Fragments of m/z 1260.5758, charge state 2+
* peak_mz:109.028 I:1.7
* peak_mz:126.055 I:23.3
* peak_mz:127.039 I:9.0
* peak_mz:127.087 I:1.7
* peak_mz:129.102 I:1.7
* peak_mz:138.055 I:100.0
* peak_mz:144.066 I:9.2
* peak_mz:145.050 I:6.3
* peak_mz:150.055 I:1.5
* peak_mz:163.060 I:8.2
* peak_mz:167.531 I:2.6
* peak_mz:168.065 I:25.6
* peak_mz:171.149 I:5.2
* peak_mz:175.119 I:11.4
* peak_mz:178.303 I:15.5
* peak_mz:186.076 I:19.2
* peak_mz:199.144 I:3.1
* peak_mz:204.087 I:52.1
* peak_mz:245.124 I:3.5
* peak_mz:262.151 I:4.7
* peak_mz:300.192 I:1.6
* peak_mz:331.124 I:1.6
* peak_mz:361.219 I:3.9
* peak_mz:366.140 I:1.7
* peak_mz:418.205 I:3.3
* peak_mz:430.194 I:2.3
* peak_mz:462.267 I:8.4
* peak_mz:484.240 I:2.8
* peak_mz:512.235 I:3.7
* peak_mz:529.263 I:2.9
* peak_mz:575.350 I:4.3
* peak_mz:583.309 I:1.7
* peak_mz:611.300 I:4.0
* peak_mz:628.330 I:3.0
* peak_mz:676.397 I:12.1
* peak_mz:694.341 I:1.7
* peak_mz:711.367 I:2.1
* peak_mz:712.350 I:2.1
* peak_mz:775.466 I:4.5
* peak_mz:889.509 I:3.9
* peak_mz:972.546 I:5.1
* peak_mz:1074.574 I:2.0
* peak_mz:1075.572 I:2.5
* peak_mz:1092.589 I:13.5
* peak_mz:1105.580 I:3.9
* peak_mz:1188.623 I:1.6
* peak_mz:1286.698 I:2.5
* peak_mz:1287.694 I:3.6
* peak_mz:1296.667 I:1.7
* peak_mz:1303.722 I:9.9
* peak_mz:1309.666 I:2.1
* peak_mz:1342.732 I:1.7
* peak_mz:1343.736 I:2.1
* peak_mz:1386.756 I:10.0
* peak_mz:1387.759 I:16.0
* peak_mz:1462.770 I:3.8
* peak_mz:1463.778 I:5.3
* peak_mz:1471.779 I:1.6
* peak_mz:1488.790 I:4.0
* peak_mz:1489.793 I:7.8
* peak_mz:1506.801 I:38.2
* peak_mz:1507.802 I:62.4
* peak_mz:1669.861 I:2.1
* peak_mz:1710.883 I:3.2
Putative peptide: VVTDN[+1216.4229]VTLTVSR (0.90)
Calculated monoisotopic mass: 2519.1372 Da
Precursor mass error: -0.1 ppm
Share of listed intensity explained: 70%
Cleavages seen: 10 of 11
From protein: Basement membrane-specific heparan sulfate proteoglycan core protein (O3P69_003490, A0AAW0UMJ9)
Position in protein: 1097-1108
Species: Scylla paramamosain
Measured neutral mass: 2519.137 Da
Assigned peaks: 138.055 is oxonium HexNAc fragment, 144.066 is oxonium HexNAc fragment, 168.065 is oxonium HexNAc-2H2O, 171.149 is a2, 175.119 is y1, 186.076 is oxonium HexNAc-H2O, 199.144 is b2, 204.087 is oxonium HexNAc, 245.124 is y2-NH3, 262.151 is y2, 300.192 is b3, 331.124 is int TDN, 361.219 is y3, 366.140 is oxonium HexHexNAc, 430.194 is int VTDN, 462.267 is y4, 512.235 is b5-NH3, 529.263 is b5, 575.350 is y5, 611.300 is b6-NH3, 628.330 is b6, 676.397 is y6, 711.367 is b7-H2O, 712.350 is b7-NH3, 775.466 is y7, 889.509 is y8, 1105.580 is y10, 1303.722 is Y0, 1506.801 is Y1, 1507.802 is Y1 isotope

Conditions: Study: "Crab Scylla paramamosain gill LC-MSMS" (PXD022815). The sample under study is from Scylla paramamosain. Protein digestion was performed with trypsin. Fragment spectra were generated by HCD and measured on Orbitrap Fusion Lumos.